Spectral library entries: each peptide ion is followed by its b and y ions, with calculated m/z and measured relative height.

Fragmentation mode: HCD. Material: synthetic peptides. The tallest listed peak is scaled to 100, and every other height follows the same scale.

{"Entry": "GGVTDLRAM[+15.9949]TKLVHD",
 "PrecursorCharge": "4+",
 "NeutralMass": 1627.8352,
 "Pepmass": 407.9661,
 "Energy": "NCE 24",
 "peaks": {"115.050": [6, "b2"], "134.045": [14, "y1"], "214.119": [3, "b3"], "271.104": [4, "y2"], "400.557": [36, "y10 3+"], "438.899": [5, "y11 3+"], "472.582": [100, "y12 3+"], "483.256": [2, "y4"], "505.605": [21, "y13 3+"], "524.612": [2, "y14 3+"], "600.332": [9, "y10 2+"], "657.845": [11, "y11 2+"], "708.369": [14, "y12 2+"]}}

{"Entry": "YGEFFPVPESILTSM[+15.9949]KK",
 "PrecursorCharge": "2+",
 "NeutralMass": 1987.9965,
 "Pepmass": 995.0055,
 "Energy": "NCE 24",
 "peaks": {"221.092": [2, "b2"], "350.135": [16, "b3"], "422.243": [2, "y3"], "497.203": [20, "b4"], "509.275": [2, "y4"], "575.313": [3, "y10 2+"], "610.323": [7, "y5"], "644.271": [52, "b5"], "673.373": [26, "y12 2+"], "723.407": [6, "y6"], "741.324": [6, "b6"], "746.908": [25, "y13 2+"], "820.442": [16, "y14 2+"], "840.393": [36, "b7"], "884.963": [7, "y15 2+"], "923.523": [3, "y8"], "1149.618": [66, "y10"], "1248.687": [2, "y11"], "1345.740": [100, "y12"], "1492.808": [10, "y13"]}}

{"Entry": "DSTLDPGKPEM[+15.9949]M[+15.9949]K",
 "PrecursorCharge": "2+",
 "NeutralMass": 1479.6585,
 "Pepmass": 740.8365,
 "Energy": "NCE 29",
 "peaks": {"147.113": [4, "y1"], "203.066": [4, "b2"], "294.148": [6, "y2"], "304.114": [26, "b3"], "417.198": [9, "b4"], "441.184": [6, "y3"], "475.228": [56, "y8 2+"], "532.225": [29, "b5"], "532.741": [8, "y9 2+"], "589.283": [8, "y10 2+"], "639.807": [6, "y11 2+"], "667.279": [44, "y5"], "683.323": [10, "y12 2+"], "686.299": [3, "b7"], "852.395": [6, "y7"], "949.448": [100, "y8"], "1064.475": [18, "y9"], "1177.559": [3, "y10"]}}

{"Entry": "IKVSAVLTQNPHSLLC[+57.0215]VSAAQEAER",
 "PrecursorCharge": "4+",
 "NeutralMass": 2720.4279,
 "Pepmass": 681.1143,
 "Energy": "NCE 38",
 "peaks": {"175.119": [58, "y1"], "242.186": [38, "b2"], "304.162": [8, "y2"], "316.654": [3, "y5 2+"], "341.255": [25, "b3"], "375.199": [57, "y3"], "428.287": [5, "b4"], "499.324": [15, "b5"], "504.241": [62, "y4"], "598.392": [29, "b6"], "632.300": [82, "y5"], "644.872": [6, "b12 2+"], "688.388": [21, "b13 2+"], "697.386": [4, "b20 3+"], "703.337": [100, "y6"], "711.476": [18, "b7"], "744.930": [22, "b14 2+"], "774.374": [67, "y7"], "801.472": [23, "b15 2+"], "812.524": [5, "b8"], "861.406": [86, "y8"], "881.488": [11, "b16 2+"], "960.474": [18, "y9"], "1054.625": [6, "b10"]}}

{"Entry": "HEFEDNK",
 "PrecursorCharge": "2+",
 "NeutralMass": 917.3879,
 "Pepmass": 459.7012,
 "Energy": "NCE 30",
 "peaks": {"147.113": [30, "y1"], "261.156": [76, "y2"], "267.109": [100, "b2"], "376.183": [13, "y3"], "414.177": [18, "b3"], "505.225": [5, "y4"], "543.220": [17, "b4"], "652.294": [37, "y5"], "658.247": [71, "b5"], "772.290": [6, "b6"], "781.336": [28, "y6"]}}